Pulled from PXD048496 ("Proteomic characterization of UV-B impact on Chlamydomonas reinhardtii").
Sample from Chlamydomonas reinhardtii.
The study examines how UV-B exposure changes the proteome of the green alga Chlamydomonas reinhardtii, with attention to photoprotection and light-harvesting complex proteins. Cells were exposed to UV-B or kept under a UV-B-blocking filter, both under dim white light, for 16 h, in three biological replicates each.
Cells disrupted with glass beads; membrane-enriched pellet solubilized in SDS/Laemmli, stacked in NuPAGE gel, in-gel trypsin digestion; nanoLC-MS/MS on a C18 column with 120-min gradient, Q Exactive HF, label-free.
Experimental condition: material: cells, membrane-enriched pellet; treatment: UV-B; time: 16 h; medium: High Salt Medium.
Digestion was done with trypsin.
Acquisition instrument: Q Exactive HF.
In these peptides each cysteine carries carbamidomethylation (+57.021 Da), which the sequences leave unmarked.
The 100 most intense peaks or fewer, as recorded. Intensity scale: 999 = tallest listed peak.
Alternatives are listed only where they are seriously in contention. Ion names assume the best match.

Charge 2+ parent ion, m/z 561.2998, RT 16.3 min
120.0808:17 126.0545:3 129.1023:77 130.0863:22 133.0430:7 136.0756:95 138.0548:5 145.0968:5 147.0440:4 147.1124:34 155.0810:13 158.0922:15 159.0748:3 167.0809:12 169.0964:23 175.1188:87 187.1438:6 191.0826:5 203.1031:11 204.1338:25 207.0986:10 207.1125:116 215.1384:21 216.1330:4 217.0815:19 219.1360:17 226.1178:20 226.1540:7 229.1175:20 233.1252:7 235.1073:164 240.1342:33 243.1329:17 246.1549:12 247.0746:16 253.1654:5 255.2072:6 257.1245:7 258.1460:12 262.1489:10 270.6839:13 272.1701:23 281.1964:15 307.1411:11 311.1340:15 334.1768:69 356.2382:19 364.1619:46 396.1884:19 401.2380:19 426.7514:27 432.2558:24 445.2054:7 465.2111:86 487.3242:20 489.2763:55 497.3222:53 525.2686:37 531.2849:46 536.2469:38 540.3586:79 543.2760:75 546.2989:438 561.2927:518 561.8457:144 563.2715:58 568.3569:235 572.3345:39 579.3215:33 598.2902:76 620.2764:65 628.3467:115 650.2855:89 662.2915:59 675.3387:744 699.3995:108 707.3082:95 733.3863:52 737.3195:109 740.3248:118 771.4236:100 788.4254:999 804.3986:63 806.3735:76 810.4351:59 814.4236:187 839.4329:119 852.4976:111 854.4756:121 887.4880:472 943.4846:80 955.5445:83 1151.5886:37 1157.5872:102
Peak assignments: 788.43 y8, 675.34 y7, 887.49 y9, 546.30 y6, 235.11 b2, 207.11 a2, 136.08 immonium Y, 175.12 y1, 334.18 b3, 489.28 y5, 240.13 int(AVS-H2O), 432.26 y4, 215.14 int(IE-CO), 243.13 int(IE), 158.09 y1-NH3, 258.15 int(AVS), 262.15 y2
Possible sequences:
1. AYVIEGGAVSR (99%)
Molecular formula: C49H80N14O16; Calculated mass: 1120.5877 Da; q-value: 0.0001; Protein's organism: Chlamydomonas reinhardtii; Observed mass: 1120.585 Da